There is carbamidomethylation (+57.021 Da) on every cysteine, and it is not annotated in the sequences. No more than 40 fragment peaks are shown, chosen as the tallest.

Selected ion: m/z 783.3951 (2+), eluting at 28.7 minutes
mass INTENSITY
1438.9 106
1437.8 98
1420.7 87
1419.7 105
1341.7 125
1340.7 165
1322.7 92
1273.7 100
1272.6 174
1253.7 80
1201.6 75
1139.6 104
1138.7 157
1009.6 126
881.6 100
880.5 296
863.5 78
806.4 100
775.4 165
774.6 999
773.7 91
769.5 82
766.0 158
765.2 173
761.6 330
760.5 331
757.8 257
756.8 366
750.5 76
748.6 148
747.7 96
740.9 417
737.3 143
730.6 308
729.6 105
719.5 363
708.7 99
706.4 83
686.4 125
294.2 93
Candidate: KPSDEEPFSALAFK
Posterior probability: 99%
Modified residues: none | Precursor mass error: -1.1 ppm | Bonds covered: 9 of 13 | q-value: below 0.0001 | Measured neutral mass: 1564.776 Da | Residues whose order the peaks leave open: P7-L11
Peak annotations:
y2: 294.2
y8: 880.5
y9: 1009.6
y10: 1138.7
y11: 1253.7
y12: 1340.7
y13: 1437.8
y13^2: 719.5
b6: 686.4
b11: 1201.6
b12: 1272.6
b13: 1419.7
y8-17: 863.5
y12-18: 1322.7
precursor-18^2: 774.6
y8 iso1: 881.6
y10 iso1: 1139.6
b12 iso1: 1273.7
y12 iso1: 1341.7
y13 iso1: 1438.9

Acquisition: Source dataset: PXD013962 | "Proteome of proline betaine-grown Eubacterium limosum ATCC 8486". Taxon: Eubacterium limosum. Recorded for this sample: strain: ATCC 8486; material: cells; medium: defined medium with 50 mM proline betaine; treatment: growth substrate proline betaine. Digestion of the proteins employed trypsin. The peptides were measured on Orbitrap Fusion. Fragment masses are of low resolution, good to about 0.5 m/z.